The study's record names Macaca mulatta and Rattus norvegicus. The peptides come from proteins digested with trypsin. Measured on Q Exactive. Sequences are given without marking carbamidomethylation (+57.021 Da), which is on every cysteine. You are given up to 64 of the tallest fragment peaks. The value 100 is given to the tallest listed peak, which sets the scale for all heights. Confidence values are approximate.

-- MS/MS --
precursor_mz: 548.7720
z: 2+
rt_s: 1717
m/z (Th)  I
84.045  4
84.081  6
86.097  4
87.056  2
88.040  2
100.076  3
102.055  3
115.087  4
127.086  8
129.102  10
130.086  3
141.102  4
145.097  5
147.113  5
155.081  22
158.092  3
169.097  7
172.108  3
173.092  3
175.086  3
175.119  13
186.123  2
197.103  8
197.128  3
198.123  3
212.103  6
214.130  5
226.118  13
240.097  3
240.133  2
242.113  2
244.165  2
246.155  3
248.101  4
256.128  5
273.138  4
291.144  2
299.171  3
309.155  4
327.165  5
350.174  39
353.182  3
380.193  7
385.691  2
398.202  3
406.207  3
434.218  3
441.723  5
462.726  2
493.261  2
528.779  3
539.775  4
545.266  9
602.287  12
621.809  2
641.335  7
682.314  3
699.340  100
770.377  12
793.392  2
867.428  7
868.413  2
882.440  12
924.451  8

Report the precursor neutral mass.
Result 1095.529 Da; calc: (m/z − 1.00728) × 2.

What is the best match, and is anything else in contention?
ATGPAPGPSGER [almost certain]

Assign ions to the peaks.
84.045 [imm(E-H2O)] | 102.055 [imm(E)] | 141.102 [internal-PA-CO] | 145.097 [a2] | 155.081 [b2-H2O] | 158.092 [y1-NH3] | 169.097 [internal-PA] | 173.092 [b2] | 175.119 [y1] | 212.103 [b3-H2O] | 226.118 [internal-GPA] | 242.113 [internal-GPS] | 256.128 [internal-TGP] | 299.171 [a4] | 309.155 [b4-H2O] | 327.165 [b4] | 350.174 [y7^2] | 380.193 [b5-H2O] | 385.691 [y8^2] | 398.202 [b5] | 434.218 [y9^2] | 462.726 [y10^2] | 545.266 [y5] | 602.287 [y6] | 682.314 [y7-NH3] | 699.340 [y7] | 770.377 [y8] | 867.428 [y9] | 924.451 [y10]

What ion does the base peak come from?
For m/z 699.340, the assignment is y7: the last 7 residues (PGPSGER), charge 1+.

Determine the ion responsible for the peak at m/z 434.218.
m/z 434.218, ion y9^2, the last 9 residues (PAPGPSGER), charge 2+.